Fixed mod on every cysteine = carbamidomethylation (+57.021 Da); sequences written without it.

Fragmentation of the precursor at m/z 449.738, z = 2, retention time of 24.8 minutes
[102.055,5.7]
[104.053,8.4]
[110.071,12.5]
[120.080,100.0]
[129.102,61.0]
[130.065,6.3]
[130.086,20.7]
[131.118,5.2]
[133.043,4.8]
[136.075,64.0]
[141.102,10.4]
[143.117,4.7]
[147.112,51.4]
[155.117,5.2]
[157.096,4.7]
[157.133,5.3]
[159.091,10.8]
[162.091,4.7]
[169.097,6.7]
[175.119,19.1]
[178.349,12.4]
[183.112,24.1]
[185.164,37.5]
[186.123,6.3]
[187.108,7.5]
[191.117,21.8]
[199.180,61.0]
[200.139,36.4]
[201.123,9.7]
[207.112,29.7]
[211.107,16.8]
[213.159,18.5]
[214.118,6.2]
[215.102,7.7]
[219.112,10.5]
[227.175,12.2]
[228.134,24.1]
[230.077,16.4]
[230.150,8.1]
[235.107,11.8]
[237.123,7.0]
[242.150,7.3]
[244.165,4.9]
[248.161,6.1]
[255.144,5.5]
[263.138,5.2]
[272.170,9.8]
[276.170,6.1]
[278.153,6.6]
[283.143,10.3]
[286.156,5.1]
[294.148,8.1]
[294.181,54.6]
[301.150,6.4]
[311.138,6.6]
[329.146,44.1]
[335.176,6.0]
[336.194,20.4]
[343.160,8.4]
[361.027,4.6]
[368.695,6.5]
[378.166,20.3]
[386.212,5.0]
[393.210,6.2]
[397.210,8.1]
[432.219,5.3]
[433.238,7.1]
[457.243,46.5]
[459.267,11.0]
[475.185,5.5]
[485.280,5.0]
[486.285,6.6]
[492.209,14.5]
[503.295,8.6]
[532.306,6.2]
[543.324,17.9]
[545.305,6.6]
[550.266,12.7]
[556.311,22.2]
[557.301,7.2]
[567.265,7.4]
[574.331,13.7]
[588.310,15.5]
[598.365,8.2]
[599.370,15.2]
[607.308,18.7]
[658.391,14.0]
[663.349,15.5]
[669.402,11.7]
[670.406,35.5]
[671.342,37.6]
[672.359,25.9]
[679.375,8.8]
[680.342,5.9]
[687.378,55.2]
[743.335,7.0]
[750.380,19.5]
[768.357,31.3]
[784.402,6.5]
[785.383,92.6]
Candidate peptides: {"INDVYFK": "99%"}
Elemental formula: C43H63N9O12 | Matched intensity: 44% | Bond coverage: 6 of 6 | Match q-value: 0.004 | Observed mass: 897.461 Da | Order not fixed by the main ion series: none
Assignments:
y1+ 147.11
y2+ 294.18
y3+ 457.24
y4+ 556.31
y5+ 671.34
y6+ 785.38
b2+ 228.13
b3+ 343.16
y1-H2O+ 129.10
y1-NH3+ 130.09
y2-H2O+ 276.17
y6-NH3+ 768.36
b2-NH3+ 211.11
a2+ 200.14
internal-NDV 329.15
internal-DVY 378.17
internal-NDVY 492.21
imm. F 120.08
imm. Y 136.08

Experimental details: Sample organism: Arabidopsis thaliana. Label-free proteomics of Arabidopsis seedlings overexpressing AtYchF1 or AtRPS7 in their respective knockdown mutant backgrounds. Lines expressing interaction-deficient mutant forms are included to assess the functional significance of the YchF1–RPS7 interaction, with Columbia wild type as a control. Sample conditions: material: whole seedlings; time: 11 days old. Protease used: trypsin. Acquisition: HCD on Orbitrap Fusion Lumos.